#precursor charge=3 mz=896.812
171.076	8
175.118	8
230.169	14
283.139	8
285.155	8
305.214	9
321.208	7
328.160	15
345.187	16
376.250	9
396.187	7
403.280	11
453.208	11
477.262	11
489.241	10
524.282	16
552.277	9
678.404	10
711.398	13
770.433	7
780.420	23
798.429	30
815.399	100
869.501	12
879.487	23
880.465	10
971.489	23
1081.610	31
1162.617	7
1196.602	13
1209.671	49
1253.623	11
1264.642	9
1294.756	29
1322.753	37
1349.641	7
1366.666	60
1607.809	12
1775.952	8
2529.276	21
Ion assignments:
| m/z | ion |
|---|---|
| 171.076 | int(P(ox)G) |
| 175.118 | y1+ |
| 283.139 | int(GPQ) |
| 285.155 | int(QGV) |
| 305.214 | intact tag |
| 328.160 | y3-NH3+ |
| 345.187 | y3+ |
| 396.187 | int(P(ox)GPQ) |
| 453.208 | int(P(ox)GPQG) |
| 477.262 | b2+ |
| 489.241 | y5+ |
| 552.277 | int(P(ox)GPQGV) |
| 815.399 | y9+ |
| 971.489 | y11+ |
| 1081.610 | b5+ |
| 1196.602 | y13+ |
| 1209.671 | b7+ |
| 1253.623 | y14+ |
| 1294.756 | a8+ |
| 1322.753 | b8+ |
| 1349.641 | y15-NH3+ |
| 1366.666 | y15+ |
| 1607.809 | y18+ |
Peptide call: (tmtpro)-GDK(tmtpro)GDAGLP(ox)GPQGVP(ox)GGVGSP(ox)GR, moderate, 75%
Precursor neutral mass: 2687.414 Da

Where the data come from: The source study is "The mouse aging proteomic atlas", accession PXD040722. Sample: Mus musculus. Conditions of this sample: strain: C57BL/6J; genotype: wild type; mixed in run: ages 6, 15, 24 and 30 months. Protein digestion was performed with trypsin. Instrument: Orbitrap Fusion Lumos.